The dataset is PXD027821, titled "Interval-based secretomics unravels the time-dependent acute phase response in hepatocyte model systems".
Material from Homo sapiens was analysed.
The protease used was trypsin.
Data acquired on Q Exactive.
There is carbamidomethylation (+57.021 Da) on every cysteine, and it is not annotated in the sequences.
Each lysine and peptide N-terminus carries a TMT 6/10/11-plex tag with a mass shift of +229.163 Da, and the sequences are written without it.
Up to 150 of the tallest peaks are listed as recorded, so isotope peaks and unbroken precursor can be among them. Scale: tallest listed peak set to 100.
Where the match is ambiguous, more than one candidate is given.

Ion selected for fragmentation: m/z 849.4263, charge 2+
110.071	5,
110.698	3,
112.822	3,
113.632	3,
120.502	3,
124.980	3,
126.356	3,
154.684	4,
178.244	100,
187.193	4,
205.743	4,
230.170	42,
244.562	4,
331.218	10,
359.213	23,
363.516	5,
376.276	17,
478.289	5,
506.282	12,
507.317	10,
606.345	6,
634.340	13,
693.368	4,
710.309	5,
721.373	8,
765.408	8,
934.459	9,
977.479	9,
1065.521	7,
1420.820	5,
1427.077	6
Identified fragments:
230.170,tag ion
331.218,a1
359.213,b1
376.276,y1
478.289,a2
506.282,b2
507.317,y2
606.345,a3
634.340,b3
721.373,b4
765.408,y4
977.479,y6
Call: EFQSPDEEMK [secure]
PTMs: only the fixed ones | Molecular formula: C68[13C]8H118N14[15N]2O25S | Calculated monoisotopic mass: 1696.8384 Da | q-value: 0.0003 | Protein's organism: Homo sapiens | Precursor neutral mass: 1696.838 Da | Order not fixed by the main ion series: P5-D6